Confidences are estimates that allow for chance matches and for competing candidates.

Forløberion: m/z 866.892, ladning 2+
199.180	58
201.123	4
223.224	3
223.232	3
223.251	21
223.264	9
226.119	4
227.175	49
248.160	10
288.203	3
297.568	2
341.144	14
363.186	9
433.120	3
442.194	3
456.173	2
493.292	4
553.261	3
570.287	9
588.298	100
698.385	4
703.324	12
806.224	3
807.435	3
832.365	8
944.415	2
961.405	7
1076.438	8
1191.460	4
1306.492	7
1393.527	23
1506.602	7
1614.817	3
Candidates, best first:
1. LLISDDDEEDPQDTK	0.99
Modifications: none | Monoisotopic mass: 1731.7687 Da | Share of listed intensity explained: 84% | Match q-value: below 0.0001 | Protein: UDP-glucose:glycoprotein glucosyltransferase 1 (KK1_017746, A0A151T7Z7) | Position in protein: 1205-1219 | Order not fixed by the main ion series: P11-Q12, T14-K15
What each peak is: 199.18 a2; 201.12 internal IS; 226.12 internal PQ; 227.18 b2; 248.16 y2; 341.14 internal DPQ; 363.19 y3; 433.12 internal SDDD; 442.19 internal PQDT; 456.17 internal DPQD; 570.29 y5-H2O; 588.30 y5; 703.32 y6; 832.37 y7; 961.41 y8; 1076.44 y9; 1191.46 y10; 1306.49 y11; 1393.53 y12; 1506.60 y13

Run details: The biological source of the sample is Cajanus cajan. Recorded for this sample: material: leaf. Digestion: trypsin. The mass spectrometer was Q Exactive HF.